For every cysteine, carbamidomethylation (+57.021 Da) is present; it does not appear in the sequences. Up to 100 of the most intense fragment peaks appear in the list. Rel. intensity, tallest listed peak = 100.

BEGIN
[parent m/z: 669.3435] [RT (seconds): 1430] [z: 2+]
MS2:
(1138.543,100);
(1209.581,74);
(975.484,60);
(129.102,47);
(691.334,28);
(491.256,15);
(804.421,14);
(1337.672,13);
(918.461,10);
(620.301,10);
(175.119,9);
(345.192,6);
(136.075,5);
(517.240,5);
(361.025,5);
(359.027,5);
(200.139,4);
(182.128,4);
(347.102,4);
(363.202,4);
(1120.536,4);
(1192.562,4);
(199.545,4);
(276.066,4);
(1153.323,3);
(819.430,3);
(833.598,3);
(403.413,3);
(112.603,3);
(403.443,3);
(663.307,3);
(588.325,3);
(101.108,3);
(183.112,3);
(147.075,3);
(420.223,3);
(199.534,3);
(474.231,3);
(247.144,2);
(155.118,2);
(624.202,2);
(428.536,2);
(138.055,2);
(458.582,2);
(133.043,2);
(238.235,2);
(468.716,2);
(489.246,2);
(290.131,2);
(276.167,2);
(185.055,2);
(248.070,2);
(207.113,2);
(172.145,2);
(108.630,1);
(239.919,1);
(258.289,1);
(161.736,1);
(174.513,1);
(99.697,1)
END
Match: KAYGNLAEQSTR
Estimated probability: 0.99
Not ruled out: nothing close
Formula: C56H92N18O20
Calculated monoisotopic mass: 1336.6735 Da
Error: -0.8 ppm
Cleavages seen: 11 of 11
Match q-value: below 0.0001
Source protein: Arrestin_C domain-containing protein (A0A3Q0KKE8)
Protein's organism: Schistosoma mansoni
Measured neutral mass: 1336.672 Da
Residues the ladder does not order: none
Peaks accounted for: 101.108 [a1], 136.075 [Y immonium], 172.145 [a2], 175.119 [y1], 182.128 [b2-H2O], 183.112 [b2-NH3], 200.139 [b2], 276.167 [y2], 345.192 [b3-H2O], 363.202 [b3], 420.223 [b4], 474.231 [y4-NH3], 491.256 [y4], 517.240 [b5-NH3], 620.301 [y5], 691.334 [y6], 804.421 [y7], 918.461 [y8], 975.484 [b9], 1120.536 [y10-H2O], 1138.543 [y10], 1192.562 [y11-NH3], 1209.581 [y11], 1337.672 [prec]

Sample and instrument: Sampled organism(s): Schistosoma mansoni. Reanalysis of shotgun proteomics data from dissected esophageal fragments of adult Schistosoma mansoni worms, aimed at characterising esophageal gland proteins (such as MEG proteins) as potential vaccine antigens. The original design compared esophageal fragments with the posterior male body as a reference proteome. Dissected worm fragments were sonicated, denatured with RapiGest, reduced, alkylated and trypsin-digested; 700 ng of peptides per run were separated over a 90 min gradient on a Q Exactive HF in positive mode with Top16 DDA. Conditions of this sample: material: esophageal fragment of adult worm; time: adult, 45 days after mouse infection. Proteins were proteolysed with trypsin. The instrument used was Q Exactive HF.